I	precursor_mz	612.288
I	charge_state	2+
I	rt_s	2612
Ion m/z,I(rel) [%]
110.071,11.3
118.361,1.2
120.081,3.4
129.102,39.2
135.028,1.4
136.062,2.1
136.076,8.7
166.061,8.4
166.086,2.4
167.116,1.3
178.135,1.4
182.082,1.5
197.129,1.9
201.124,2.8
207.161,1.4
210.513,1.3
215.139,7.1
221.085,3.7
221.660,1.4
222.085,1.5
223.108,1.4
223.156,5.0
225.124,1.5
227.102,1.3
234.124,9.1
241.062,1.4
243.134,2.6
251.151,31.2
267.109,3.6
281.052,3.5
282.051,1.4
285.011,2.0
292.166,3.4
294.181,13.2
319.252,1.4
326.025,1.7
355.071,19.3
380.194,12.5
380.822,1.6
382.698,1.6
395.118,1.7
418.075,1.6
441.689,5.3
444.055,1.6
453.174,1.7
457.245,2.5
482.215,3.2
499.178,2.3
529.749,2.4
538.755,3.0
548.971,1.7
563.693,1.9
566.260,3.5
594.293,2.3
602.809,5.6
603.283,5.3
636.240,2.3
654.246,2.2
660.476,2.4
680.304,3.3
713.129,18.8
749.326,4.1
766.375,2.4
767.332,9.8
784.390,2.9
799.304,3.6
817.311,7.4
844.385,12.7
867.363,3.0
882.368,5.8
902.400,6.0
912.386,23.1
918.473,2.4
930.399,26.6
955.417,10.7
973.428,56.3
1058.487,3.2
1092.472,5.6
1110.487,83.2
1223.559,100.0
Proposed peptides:
- IHEGENSYKF 0.99
Theoretical neutral mass: 1222.5619 Da; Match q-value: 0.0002; Protein match: Zinc finger protein 460 (ZNF460, Q14592); Precursor neutral mass: 1222.561 Da
Annotation:
* 166.086 = y1
* 294.181 = y2
* 457.245 = y3
* 844.385 = y7
* 973.428 = y8
* 1110.487 = y9
* 251.151 = b2
* 380.194 = b3
* 566.260 = b5
* 680.304 = b6
* 767.332 = b7
* 930.399 = b8
* 1058.487 = b9
* 529.749 = b9²⁺
* 955.417 = y8-H2O
* 1092.472 = y9-H2O
* 749.326 = b7-H2O
* 912.386 = b8-H2O
* 223.156 = a2
* 902.400 = a8
* 603.283 = precursor-H2O²⁺
* 267.109 = int HE
* 292.166 = int YK
* 453.174 = int HEGE
* 110.071 = H immonium
* 120.081 = F immonium
* 136.076 = Y immonium

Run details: Organism: Homo sapiens. Sample details: material: primary tumor tissue (colon); clinical group: colorectal adenocarcinoma; extract: HLA class I peptides (W6/32 immunoprecipitation). The peptides under study were measured in the absence of a protease digestion step. Run on Orbitrap Ascend.